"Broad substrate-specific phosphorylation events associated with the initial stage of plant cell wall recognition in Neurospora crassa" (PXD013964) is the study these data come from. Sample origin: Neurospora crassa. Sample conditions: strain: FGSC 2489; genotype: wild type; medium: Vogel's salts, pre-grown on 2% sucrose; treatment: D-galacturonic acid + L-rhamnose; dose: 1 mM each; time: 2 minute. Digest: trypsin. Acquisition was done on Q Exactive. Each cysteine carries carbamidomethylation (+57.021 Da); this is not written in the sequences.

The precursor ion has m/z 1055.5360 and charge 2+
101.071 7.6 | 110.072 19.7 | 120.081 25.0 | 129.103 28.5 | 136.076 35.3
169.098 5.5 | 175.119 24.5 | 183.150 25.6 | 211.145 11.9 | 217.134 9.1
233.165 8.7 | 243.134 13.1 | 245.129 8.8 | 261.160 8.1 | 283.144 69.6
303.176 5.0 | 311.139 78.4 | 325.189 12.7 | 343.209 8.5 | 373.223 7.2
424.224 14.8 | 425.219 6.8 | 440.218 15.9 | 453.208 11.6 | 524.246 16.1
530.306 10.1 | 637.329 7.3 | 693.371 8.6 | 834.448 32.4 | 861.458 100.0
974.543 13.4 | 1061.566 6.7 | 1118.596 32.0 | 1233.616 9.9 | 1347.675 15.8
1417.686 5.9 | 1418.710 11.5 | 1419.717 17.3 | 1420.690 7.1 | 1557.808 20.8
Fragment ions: 175.119 (y1); 303.176 (y2); 530.306 (y4); 693.371 (y5); 861.458 (y7); 974.543 (y8); 1061.566 (y9); 1118.596 (y10); 1233.616 (y11); 1347.675 (y12); 1557.808 (y14); 311.139 (b2); 424.224 (b3); 1417.686 (b13); 283.144 (a2); 169.098 (PA internal); 183.150 (PL-CO internal); 211.145 (PL internal); 233.165 (FL-CO internal); 243.134 (LE internal); 261.160 (FL internal); 325.189 (PLN internal); 101.071 (Imm-Q); 120.081 (Imm-F); 136.076 (Imm-Y)
Candidates, best first:
#1 YFLEPLNDGSLPAYNIQR	secure, 99%
Chemical formula: C97H144N24O29
Calculated mass: 2109.0531 Da
Bonds covered: 13 of 17
Protein match: Transcription factor iws-1 (iws-1, Q870S2)
Protein positions: 248-265
Taxon: Neurospora crassa
Precursor neutral mass: 2109.057 Da
Residues the ladder does not order: Y1-F2, P5-L6, P12-A13, N15-I16